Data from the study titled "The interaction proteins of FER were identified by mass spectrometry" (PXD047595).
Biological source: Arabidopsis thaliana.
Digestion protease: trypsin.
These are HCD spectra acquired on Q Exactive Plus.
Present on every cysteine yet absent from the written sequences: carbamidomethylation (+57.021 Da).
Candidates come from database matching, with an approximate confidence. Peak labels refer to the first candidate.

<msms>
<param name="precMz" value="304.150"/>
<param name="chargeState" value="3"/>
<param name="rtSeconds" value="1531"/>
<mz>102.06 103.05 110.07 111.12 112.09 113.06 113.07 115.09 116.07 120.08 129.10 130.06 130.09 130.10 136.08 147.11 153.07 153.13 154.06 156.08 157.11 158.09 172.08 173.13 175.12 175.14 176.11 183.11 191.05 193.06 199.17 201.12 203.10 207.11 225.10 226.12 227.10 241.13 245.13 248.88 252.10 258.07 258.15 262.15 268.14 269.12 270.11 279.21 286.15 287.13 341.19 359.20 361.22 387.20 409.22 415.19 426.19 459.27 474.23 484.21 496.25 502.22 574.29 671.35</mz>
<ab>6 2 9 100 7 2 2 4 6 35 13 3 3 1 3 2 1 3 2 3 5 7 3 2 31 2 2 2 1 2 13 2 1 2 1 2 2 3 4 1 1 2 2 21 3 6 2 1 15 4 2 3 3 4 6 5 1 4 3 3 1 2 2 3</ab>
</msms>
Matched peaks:
- immonium E, 102.06
- immonium R-17, 112.09
- immonium F, 120.08
- y1-18, 157.11
- y1-17, 158.09
- y1, 175.12
- y2-17, 245.13
- a2, 258.15
- y2, 262.15
- b2-18, 268.14
- b2-17, 269.12
- b2, 286.15
- a3, 387.20
- y3, 409.22
- b3, 415.19
- a4, 474.23
- b4-18, 484.21
- y4, 496.25
- b4, 502.22
Sequence: REESFSR (almost certain)
Modifications: none; Calculated monoisotopic mass: 909.4304 Da; Bonds covered: 5 of 6; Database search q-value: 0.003; Measured neutral mass: 909.428 Da